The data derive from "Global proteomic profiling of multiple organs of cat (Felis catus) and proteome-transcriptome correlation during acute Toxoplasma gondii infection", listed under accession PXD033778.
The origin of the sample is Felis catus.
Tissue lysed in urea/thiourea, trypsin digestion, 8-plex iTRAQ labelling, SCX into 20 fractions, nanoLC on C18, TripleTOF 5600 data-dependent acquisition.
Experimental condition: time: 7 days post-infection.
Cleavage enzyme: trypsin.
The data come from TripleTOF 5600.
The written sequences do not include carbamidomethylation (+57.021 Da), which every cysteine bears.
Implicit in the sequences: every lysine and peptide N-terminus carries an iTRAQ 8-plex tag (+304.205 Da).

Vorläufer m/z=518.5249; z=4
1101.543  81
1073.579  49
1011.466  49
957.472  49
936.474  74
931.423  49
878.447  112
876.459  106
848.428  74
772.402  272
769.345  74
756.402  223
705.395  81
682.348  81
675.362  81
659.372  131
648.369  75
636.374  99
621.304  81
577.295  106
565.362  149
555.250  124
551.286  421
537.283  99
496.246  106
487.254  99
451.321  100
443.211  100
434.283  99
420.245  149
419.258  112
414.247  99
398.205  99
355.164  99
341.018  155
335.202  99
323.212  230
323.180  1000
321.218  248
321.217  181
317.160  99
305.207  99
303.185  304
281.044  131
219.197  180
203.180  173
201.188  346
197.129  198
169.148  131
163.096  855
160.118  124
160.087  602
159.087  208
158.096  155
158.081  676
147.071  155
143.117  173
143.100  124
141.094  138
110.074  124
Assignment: DRDGQPQVVPVASDQR
Certainty: good, 90%
Modified residues: only the fixed ones
Formula: C79[13C]7H143N28[15N]O30
Precursor mass error: -2.7 ppm
Backbone bonds with an ion: 6 of 15
Species: Felis catus
Observed mass: 2070.070 Da
Peak identities: 158.096 is y1-NH3+, 303.185 is y2+, 420.245 is b1+, 487.254 is b6++, 551.286 is b7++, 682.348 is y13-NH3++, 772.402 is y7+, 876.459 is b5+, 1073.579 is a7+, 1101.543 is b7+